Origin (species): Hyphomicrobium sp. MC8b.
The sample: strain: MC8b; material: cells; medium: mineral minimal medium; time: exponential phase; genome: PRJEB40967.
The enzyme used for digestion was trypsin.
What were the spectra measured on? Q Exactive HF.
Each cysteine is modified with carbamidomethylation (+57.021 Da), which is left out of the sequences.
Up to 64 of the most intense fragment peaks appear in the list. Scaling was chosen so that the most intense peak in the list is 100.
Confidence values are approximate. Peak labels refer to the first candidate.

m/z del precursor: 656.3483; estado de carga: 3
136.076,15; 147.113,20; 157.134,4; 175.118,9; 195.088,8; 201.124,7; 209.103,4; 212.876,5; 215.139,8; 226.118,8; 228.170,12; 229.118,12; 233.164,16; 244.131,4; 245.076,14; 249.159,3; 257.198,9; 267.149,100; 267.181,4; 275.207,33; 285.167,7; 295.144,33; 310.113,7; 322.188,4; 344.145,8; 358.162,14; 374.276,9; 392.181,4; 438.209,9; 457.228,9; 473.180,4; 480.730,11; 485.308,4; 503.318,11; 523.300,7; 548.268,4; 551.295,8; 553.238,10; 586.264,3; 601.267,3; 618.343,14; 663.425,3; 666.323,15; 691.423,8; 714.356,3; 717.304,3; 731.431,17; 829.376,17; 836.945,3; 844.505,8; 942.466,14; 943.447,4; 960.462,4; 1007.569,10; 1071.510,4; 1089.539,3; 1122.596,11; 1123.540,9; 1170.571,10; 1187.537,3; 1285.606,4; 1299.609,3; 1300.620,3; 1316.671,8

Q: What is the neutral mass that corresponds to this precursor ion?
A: M = (m/z − 1.00728) × 3 = 1966.023 Da.

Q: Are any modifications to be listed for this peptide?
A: Modifications to report: none.

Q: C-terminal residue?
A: It is lysine (K).

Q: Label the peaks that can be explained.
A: y1 (147.113), y2 (275.207), y3 (374.276), y4 (503.318), y5 (618.343), y6 (731.431), y7 (844.505), y8 (1007.569), y9 (1122.596), y11 (1316.671), y14^2+ (836.945), b2 (295.144), b8 (960.462), b8^2+ (480.730), y2-H2O (257.198), y4-H2O (485.308), a2 (267.149), int(GH) (195.088), int(ID-CO) (201.124), int(VK) (228.170), int(ID) (229.118), int(DK) (244.131), int(DE) (245.076), int(GHD) (310.113), int(DEV) (344.145), int(IDE) (358.162), int(DYI) (392.181), int(DKGH) (438.209), int(IDEV) (457.228), int(GHDY) (473.180), immonium Y (136.076)

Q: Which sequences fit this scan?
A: FFIDKGHDYIIDEVKK, probability 99%

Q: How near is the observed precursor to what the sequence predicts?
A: Compared with the calculated m/z (656.3473), the error amounts to +1.6 ppm.